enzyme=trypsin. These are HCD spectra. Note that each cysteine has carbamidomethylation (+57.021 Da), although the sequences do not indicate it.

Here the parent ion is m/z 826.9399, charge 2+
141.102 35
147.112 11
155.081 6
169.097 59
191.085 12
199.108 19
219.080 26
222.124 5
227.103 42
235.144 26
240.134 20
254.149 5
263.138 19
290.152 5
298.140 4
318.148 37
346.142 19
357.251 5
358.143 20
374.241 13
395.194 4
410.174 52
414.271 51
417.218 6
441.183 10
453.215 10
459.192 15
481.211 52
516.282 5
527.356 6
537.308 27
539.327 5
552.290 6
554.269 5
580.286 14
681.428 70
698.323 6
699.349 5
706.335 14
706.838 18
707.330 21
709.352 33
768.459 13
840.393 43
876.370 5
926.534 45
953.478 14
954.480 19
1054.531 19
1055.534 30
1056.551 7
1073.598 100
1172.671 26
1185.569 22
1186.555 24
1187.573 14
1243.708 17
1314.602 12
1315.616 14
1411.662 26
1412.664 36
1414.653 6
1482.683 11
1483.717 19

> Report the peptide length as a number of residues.
Residue count: 16.

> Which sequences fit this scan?
YVM(ox)AVFTGSPGIGPLK - 99%

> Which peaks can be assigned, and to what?
y1 147.112, y3 357.251, y4 414.271, y5 527.356, y7 681.428, y8 768.459, y10 926.534, y11 1073.598, y11^2+ 537.308, y12 1172.671, y13 1243.708, b2 263.138, b3 410.174, b4 481.211, b5 580.286, b5-CH4SO 516.282, a2 235.144, a4 453.215, internal PG 155.081, internal M(ox)A-CO 191.085, internal M(ox)A 219.080, internal VM(ox)A 318.148, internal VM(ox)AV 417.218
Probably mixed in: APAPEMTIMGDYNLK, 2+, precursor 825.90. Ions: b2 169.097, b3 240.134, y3 374.241, b7 698.323, y6 709.352, y7 840.393, y8 953.478, y10 1185.569, y11 1314.602, y12 1411.662